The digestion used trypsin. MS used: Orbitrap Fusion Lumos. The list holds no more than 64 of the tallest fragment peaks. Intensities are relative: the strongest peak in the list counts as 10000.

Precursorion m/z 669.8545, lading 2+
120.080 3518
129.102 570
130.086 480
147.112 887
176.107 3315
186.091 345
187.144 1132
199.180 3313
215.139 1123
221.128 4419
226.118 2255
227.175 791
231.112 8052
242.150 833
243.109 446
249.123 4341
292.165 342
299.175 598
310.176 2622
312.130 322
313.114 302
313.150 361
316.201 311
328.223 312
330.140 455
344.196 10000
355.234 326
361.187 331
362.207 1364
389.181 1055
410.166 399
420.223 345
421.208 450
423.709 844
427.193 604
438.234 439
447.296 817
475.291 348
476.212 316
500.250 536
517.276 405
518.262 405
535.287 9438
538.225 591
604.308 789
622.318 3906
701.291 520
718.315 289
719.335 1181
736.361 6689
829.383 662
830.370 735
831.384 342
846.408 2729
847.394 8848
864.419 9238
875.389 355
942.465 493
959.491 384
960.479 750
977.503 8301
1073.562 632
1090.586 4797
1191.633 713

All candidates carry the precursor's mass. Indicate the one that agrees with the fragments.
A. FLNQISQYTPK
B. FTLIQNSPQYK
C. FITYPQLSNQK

B fits best. Counting the matched b and y ions gives 2 for A, 13 for B and 5 for C.

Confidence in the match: very strong
Assigned peaks:
  120.080 imm(F)
  129.102 y1-18
  130.086 y1-17
  147.112 y1
  187.144 internal-TL-28
  199.180 internal-LI-28
  215.139 internal-TL
  221.128 a2
  226.118 internal-PQ
  227.175 internal-LI
  231.112 b2-18
  242.150 internal-IQ
  243.109 internal-QN
  249.123 b2
  292.165 y2-18
  310.176 y2
  312.130 internal-QNS-18
  313.150 internal-SPQ
  328.223 internal-TLI
  330.140 internal-QNS
  344.196 b3-18
  355.234 internal-LIQ
  362.207 b3
  389.181 internal-PQY
  420.223 y3-18
  421.208 y3-17
  423.709 y7-18^2
  427.193 internal-QNSP
  438.234 y3
  447.296 a4
  475.291 b4
  476.212 internal-SPQY
  517.276 y4-18
  518.262 y4-17
  535.287 y4
  604.308 y5-18
  622.318 y5
  719.335 y6-17
  736.361 y6
  846.408 y7-18
  847.394 y7-17
  864.419 y7
  959.491 y8-18
  960.479 y8-17
  977.503 y8
  1073.562 y9-17
  1090.586 y9
  1191.633 y10